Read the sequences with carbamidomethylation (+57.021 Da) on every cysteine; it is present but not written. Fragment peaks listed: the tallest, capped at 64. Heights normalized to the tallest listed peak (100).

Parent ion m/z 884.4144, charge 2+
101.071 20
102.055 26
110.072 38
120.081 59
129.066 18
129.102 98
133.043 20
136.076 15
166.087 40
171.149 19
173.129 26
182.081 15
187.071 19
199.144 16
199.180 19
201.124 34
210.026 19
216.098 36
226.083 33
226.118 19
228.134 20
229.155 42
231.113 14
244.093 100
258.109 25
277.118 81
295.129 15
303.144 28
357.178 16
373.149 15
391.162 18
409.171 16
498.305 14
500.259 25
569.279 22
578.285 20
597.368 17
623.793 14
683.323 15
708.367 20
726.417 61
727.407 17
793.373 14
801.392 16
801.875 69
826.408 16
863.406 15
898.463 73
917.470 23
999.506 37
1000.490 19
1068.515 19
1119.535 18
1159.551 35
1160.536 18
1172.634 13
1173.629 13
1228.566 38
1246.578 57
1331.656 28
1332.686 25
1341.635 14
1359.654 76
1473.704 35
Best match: ILDRVEGDTCSLNEF (firm)
Monoisotopic mass: 1766.8145 Da; Precursor error: -0.2 ppm; Bond coverage: 10 of 14; Protein: Sarcoplasmic/endoplasmic reticulum calcium ATPase 2 (ATP2A2, P16615); Position in protein: 368-382; Observed mass: 1766.814 Da; Stretches of unproven order: I1-R4, G7-D8
Fragment annotation:
  244.093 int NE
  277.118 y2-H2O
  1359.654 b12
  898.463 b8
  801.875 b14^2
  726.417 b6
  120.081 Imm-F
  1246.578 b11
  166.087 y1
  1228.566 b11-H2O
  999.506 b9
  216.098 int NE-CO
  1473.704 b13
  1159.551 b10
  201.124 int SL
  226.083 int NE-H2O
  1331.656 a12
  173.129 int SL-CO
  102.055 Imm-E
  500.259 b9^2
  228.134 int LN
  133.043 Imm-C(cam)
  199.180 a2
  187.071 int EG
  391.162 y3-H2O
  597.368 b5
  409.171 y3
  357.178 int LNE
  295.129 y2
  498.305 b4
  623.793 b11^2
  1341.635 b12-H2O
  793.373 b14-NH3^2

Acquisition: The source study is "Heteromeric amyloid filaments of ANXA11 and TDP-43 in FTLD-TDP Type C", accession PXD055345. Organism of origin: Homo sapiens. Sample details: material: prefrontal cortex, sarkosyl-insoluble filament extract; clinical group: FTLD-TDP type C; extract: sarkosyl-insoluble, chymotrypsin digest; fraction: 3. Digestion was done with chymotrypsin. How were the spectra acquired? On Q Exactive Plus, using HCD.